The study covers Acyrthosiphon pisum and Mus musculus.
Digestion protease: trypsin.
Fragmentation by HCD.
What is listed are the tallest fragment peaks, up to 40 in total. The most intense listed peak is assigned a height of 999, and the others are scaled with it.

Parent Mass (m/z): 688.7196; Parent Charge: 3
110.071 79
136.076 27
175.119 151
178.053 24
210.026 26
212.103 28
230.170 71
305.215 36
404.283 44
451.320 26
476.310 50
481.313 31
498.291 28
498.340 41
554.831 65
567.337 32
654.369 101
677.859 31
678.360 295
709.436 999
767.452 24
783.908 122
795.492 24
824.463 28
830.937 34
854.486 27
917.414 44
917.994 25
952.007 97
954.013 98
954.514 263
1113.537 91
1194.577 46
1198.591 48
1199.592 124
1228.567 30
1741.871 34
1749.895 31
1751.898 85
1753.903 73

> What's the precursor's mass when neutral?
2063.137 Da, obtained as 3 × (m/z − 1.00728).

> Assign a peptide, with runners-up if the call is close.
(+304.21)-VK(+304.21)DC(+57.02)EDPNPLIR
Confidence in the match: confident, 99%
Next best: none found

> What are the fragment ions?
175.12 → y1
212.10 → int PN
305.22 → whole tag
404.28 → b1
476.31 → b3++
481.31 → y4-NH3
498.34 → y4
678.36 → b6++
709.44 → y6
783.91 → b8++
824.46 → y7
830.94 → y11++
1113.54 → y9
1228.57 → y10

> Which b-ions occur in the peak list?
b1, b3, b6 and b8.

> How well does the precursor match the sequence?
The error is +1.9 ppm, given a calculated m/z of 688.7183.

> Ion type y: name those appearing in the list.
y1, y4, y6, y7, y9, y10 and y11.

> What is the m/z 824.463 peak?
The peak at m/z 824.463 is assigned to y7, which represents the last 7 residues (DPNPLIR), charge 1+.